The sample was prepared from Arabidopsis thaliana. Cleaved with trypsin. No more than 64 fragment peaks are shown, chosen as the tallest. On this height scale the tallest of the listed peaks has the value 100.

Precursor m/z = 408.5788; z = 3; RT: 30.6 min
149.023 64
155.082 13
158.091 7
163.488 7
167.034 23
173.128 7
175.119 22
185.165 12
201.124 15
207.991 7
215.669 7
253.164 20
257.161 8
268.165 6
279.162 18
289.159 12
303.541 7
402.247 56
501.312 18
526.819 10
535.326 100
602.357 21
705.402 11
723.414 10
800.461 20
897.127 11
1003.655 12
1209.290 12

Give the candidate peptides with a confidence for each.
GPLRPTTVLNR
Confidence: 99%

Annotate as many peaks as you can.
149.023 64 unassigned
155.082 13 b2
158.091 7 y1-NH3
163.488 7 unassigned
167.034 23 unassigned
173.128 7 TV-CO internal
175.119 22 y1
185.165 12 unassigned
201.124 15 TV internal
207.991 7 unassigned
215.669 7 unassigned
253.164 20 unassigned
257.161 8 unassigned
268.165 6 b3
279.162 18 unassigned
289.159 12 y2
303.541 7 unassigned
402.247 56 y3
501.312 18 y4
526.819 10 y9-NH3^2
535.326 100 y9^2
602.357 21 y5
705.402 11 b7-H2O
723.414 10 b7
800.461 20 y7
897.127 11 unassigned
1003.655 12 unassigned
1209.290 12 unassigned